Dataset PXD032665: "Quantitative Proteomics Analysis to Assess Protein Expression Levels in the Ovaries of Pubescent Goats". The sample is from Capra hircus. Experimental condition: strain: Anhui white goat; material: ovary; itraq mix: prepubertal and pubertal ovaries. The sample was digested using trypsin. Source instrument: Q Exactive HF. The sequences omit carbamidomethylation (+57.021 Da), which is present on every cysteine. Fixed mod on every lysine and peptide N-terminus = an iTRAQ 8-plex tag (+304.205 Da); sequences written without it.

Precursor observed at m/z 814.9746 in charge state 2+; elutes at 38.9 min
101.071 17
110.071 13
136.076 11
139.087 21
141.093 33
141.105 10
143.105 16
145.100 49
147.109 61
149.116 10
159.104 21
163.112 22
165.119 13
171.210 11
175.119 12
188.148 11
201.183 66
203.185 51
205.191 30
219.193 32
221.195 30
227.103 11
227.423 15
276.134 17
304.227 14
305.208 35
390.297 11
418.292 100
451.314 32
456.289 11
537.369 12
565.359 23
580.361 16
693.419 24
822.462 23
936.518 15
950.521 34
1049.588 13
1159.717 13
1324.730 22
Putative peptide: IFQEQVEK - 0.99
Calculated monoisotopic mass: 1627.9395 Da | Mass error: -3.0 ppm | Explained intensity: 36% | Cleavages seen: 7 of 7 | Observed mass: 1627.935 Da | Order not shown by the fragments: none
Annotated peaks: immonium Q 101.071, intact tag 305.208, a1 390.297, b1 418.292, y1 451.314, a2 537.369, b2 565.359, y2 580.361, b3 693.419, b4 822.462, y5 936.518, b5 950.521, b6 1049.588